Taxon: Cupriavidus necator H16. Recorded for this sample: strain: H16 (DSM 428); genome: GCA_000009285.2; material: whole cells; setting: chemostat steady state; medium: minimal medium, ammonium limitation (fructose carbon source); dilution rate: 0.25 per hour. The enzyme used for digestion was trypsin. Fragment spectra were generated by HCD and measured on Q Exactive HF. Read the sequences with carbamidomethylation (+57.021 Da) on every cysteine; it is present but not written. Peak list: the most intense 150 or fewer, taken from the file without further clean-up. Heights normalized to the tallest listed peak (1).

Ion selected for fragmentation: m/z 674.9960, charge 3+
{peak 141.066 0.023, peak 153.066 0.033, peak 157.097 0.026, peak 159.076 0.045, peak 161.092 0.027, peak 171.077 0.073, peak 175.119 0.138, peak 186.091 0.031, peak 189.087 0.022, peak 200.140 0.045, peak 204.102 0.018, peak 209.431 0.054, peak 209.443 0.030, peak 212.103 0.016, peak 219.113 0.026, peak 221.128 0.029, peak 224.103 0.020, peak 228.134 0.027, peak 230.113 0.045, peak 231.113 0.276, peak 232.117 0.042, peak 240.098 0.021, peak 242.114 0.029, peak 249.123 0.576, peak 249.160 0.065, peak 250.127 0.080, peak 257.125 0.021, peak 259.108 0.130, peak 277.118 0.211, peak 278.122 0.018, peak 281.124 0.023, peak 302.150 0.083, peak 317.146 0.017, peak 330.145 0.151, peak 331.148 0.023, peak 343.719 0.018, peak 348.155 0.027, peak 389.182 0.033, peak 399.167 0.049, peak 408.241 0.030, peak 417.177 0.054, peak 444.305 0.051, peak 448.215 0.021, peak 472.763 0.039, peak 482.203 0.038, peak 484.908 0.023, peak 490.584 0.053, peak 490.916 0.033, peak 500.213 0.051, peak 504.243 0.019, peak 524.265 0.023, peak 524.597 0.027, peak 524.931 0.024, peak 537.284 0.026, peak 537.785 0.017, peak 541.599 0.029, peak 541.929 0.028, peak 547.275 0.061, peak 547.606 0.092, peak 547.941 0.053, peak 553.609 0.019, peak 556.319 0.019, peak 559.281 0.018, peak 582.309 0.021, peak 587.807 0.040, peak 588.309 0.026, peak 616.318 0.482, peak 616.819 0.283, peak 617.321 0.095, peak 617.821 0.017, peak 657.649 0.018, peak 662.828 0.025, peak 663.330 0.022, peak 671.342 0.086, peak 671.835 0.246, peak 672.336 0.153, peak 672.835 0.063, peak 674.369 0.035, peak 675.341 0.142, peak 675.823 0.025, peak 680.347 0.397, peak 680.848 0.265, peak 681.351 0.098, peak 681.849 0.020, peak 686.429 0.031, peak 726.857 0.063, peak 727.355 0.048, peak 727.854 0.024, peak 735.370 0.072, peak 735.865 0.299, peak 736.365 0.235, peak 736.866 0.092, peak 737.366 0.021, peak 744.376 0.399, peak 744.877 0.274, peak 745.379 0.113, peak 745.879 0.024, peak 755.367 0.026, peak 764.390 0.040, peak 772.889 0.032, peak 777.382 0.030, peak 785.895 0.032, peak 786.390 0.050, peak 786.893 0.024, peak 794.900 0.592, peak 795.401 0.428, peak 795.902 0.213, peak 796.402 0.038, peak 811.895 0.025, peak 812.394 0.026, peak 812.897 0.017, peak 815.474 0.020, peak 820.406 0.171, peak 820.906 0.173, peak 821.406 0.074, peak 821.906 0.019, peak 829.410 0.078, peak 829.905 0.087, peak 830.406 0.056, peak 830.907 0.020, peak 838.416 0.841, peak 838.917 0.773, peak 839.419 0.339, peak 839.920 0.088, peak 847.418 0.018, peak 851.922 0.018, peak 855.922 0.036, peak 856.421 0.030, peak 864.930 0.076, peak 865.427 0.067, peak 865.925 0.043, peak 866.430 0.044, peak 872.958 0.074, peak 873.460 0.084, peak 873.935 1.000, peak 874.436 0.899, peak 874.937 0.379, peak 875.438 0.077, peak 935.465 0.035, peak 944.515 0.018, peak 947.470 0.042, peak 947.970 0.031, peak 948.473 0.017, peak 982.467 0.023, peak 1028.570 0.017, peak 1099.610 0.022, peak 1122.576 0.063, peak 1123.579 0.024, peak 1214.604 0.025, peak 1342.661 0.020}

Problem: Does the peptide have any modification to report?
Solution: None.

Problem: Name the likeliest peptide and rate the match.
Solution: EFASTQQGTEEELELRR
Chance of being right: 0.99
Could also be: none found

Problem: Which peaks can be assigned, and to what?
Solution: {"873.935": "y15++", "874.436": "y15++ 13C", "838.416": "y14++", "838.917": "y14++ 13C", "794.900": "y13++", "249.123": "a2", "616.318": "y10++", "795.401": "y13++ 13C", "744.376": "y12++", "680.347": "y11++", "874.937": "y15++ 13C2", "839.419": "y14++ 13C2", "735.865": "y12-NH3++", "616.819": "y10++ 13C", "744.877": "y12++ 13C", "680.848": "y11++ 13C", "671.835": "y11-NH3++", "736.365": "y12-NH3++ 13C", "795.902": "y13++ 13C2", "277.118": "b2", "672.336": "y11-NH3++ 13C", "330.145": "b3-H2O", "175.119": "y1", "259.108": "b2-H2O", "745.379": "y12++ 13C2", "681.351": "y11++ 13C2", "617.321": "y10++ 13C2", "736.866": "y12-NH3++ 13C2", "839.920": "y14++ 13C3", "829.905": "y14-NH3++", "671.342": "y11-H2O++", "250.127": "a2 13C", "829.410": "y14-H2O++", "875.438": "y15++ 13C3", "864.930": "y15-H2O++", "171.077": "int(ST-H2O)", "735.370": "y12-H2O++", "865.427": "y15-H2O++ 13C", "672.835": "y11-NH3++ 13C2", "830.406": "y14-NH3++ 13C", "417.177": "b4-H2O", "444.305": "y3", "786.390": "y13-NH3++", "230.113": "int(TQ)", "159.076": "int(AS)", "866.430": "y15-H2O++ 13C3", "865.925": "y15-H2O++ 13C2", "947.470": "y16++", "587.807": "y9++", "472.763": "y7++", "796.402": "y13++ 13C3", "785.895": "y13-H2O++", "947.970": "y16++ 13C", "686.429": "y5", "408.241": "y6++", "348.155": "b3", "161.092": "int(ST-CO)", "537.284": "y8++", "588.309": "y9++ 13C", "219.113": "int(FA)", "1214.604": "y10-NH3", "786.893": "y13-NH3++ 13C", "745.879": "y12++ 13C3", "141.066": "int(AS-H2O)", "331.148": "b3-H2O 13C", "189.087": "int(ST)", "737.366": "y12-NH3++ 13C3", "257.125": "int(QQ)", "815.474": "y6", "681.849": "y11++ 13C3", "830.907": "y14-NH3++ 13C2", "1342.661": "y11-NH3", "556.319": "y4-NH3", "343.719": "y5++", "944.515": "y7", "278.122": "b2 13C", "559.281": "y14+++", "537.785": "y8++ 13C", "948.473": "y16++ 13C2", "617.821": "y10++ 13C3", "317.146": "int(STQ)", "212.103": "int(TQ-H2O)"}